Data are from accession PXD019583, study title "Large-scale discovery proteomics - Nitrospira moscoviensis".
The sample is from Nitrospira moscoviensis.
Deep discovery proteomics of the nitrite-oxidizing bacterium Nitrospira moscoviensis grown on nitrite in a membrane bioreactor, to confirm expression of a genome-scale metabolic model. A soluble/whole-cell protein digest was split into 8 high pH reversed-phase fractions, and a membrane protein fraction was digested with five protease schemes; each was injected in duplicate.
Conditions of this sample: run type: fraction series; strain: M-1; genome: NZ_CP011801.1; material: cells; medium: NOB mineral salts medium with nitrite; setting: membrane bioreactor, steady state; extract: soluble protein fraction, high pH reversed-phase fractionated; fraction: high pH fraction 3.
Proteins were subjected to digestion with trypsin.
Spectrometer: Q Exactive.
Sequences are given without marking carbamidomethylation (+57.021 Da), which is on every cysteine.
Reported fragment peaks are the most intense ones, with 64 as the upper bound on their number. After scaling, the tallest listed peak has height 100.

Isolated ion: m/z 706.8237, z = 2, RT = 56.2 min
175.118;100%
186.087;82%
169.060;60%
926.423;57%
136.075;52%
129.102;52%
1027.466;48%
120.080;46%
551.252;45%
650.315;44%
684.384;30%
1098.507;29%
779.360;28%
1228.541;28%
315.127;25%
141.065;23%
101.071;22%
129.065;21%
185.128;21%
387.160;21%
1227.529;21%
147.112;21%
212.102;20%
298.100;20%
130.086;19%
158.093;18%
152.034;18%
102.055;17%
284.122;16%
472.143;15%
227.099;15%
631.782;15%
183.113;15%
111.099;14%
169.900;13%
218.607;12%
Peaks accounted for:
Imm-Q 101.07
Imm-E 102.06
Imm-F 120.08
a2 158.09
b2-NH3 169.06
y1 175.12
b2 186.09
b3-NH3 298.10
b3 315.13
y3-NH3 387.16
y4 551.25
y5 650.32
y6 779.36
y7 926.42
y8 1027.47
y9 1098.51
y10 1227.53
y10+i 1228.54
Top hit: GQEATFEVFNDR
Probability: 99%
Alternative assignments: n/a
Modified residues: none | Monoisotopic mass: 1411.6368 Da | Error: -2.8 ppm | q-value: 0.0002 | Protein: Uncharacterized protein (NITMOv2_2093, A0A0K2GC31) | Location: 45-56 | Organism: Nitrospira moscoviensis | Neutral mass: 1411.633 Da